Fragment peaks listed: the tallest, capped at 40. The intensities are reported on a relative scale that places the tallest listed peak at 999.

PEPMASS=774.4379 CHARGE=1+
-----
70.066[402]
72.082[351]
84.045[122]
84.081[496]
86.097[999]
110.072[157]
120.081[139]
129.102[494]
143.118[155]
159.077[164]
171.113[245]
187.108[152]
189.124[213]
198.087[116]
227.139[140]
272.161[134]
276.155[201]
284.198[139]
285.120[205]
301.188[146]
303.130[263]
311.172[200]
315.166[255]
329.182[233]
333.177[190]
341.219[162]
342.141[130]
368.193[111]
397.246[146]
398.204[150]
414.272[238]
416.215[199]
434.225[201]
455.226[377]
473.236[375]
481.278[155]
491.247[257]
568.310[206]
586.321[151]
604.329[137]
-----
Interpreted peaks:
189.124,y2
276.155,y3
333.177,y4
434.225,y5
491.247,y6
604.329,y7
171.113,b2
284.198,b3
341.219,b4
586.321,b7
315.166,y4-H2O
416.215,y5-H2O
473.236,y6-H2O
481.278,b6-H2O
568.310,b7-H2O
143.118,a2
159.077,internal GT
272.161,internal LGT
303.130,internal GTGS
329.182,internal LGTG
86.097,imm(L/I)
Candidate peptides: {"GLLGTGSGL": "almost certain, 99%"}
Molecular formula: C33H59N9O12 | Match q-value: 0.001 | Source protein: Decreased expression in renal and prostate cancer protein (DERPC, P0CG12) | Residues: 255-263 | Taxon: Homo sapiens | Measured neutral mass: 773.431 Da

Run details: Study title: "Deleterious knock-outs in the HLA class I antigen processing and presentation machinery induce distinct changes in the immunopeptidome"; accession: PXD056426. The biological source of the sample is Homo sapiens. Sample conditions: strain: HAP1; material: cultured cells; extract: HLA class I immunopeptides (W6/32 immunoprecipitation). No enzymatic digestion preceded the measurement of these peptides. Spectra from Q Exactive HF, fragmentation method HCD.